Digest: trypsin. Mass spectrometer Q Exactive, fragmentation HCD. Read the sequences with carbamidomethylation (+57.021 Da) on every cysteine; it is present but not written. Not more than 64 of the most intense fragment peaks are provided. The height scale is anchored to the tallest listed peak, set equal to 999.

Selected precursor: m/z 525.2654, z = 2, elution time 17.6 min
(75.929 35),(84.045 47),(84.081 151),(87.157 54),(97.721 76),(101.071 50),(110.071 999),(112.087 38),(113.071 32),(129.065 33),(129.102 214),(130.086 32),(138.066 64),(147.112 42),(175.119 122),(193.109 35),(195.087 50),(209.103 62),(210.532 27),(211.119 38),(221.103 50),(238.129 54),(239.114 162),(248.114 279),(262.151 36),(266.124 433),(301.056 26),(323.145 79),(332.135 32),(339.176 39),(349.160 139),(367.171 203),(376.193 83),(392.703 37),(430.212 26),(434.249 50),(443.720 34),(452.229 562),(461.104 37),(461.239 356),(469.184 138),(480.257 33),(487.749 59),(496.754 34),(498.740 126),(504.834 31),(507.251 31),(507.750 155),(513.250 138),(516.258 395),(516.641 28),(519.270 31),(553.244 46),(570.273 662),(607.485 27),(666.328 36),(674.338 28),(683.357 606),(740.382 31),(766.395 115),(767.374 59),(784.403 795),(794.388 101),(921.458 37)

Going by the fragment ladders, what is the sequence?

Since the precursor at m/z 525.2654 has charge 2+, its neutral mass is 1048.516 Da.

y series | from C-terminus | start H2O + H+ (19.018):
y1 175.119: +156.101 = R
y2 262.151: +87.032 = S
y3 376.193: +114.042 = N
y4 513.250: +137.057 = H
y5 570.273: +57.023 = G
y6 683.357: +113.084 = L/I
y7 784.403: +101.046 = T
y8 921.458: +137.055 = H
Final y -> MH+: 128.07 = tentatively Q, or A + G, order unknown

Series: b; read from: N-terminus; start: a proton (1.007):
b 129.065: +128.058 = tentatively Q, or A + G, order unknown
b 266.124: +137.059 = H
b 367.171: +101.047 = T
b 480.257: +113.086 = L/I
b 674.338: +194.081 = tentatively G + H, order unknown
From: last b ion; to: whole peptide (MH+ - H2O); difference: 357.17 = an unread stretch

Result: (128.058 Da)HTLGHNSR, incomplete where a mass is shown. L is written for L/I.

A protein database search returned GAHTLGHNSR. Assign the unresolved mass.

Gap 128.058 -> GA (128.059)
Its calculated mass is 1048.516 Da, and the precursor gives 1048.516.

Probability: 99%
Fragment ions:
110.07	immonium H
784.40	y(7)
570.27	y(5)
683.36	y(6)
452.23	y(8)-H2O²⁺
266.12	b(3)
516.26	prec-H2O²⁺
461.24	y(8)²⁺
248.11	b(3)-H2O
367.17	b(4)
239.11	int HT
349.16	b(4)-H2O
513.25	y(4)
175.12	y(1)
766.40	y(7)-H2O
376.19	y(3)
209.10	int AH
767.37	y(7)-NH3
487.75	y(9)-H2O²⁺
238.13	a(3)
101.07	a(2)
195.09	int GH
221.10	int HT-H2O
553.24	y(5)-NH3
339.18	a(4)
112.09	immonium R-NH3
211.12	int HT-CO
392.70	y(7)²⁺
921.46	y(8)
666.33	y(6)-NH3
262.15	y(2)
496.75	y(9)²⁺
129.07	b(2)
480.26	b(5)
519.27	b(6)-H2O
674.34	b(7)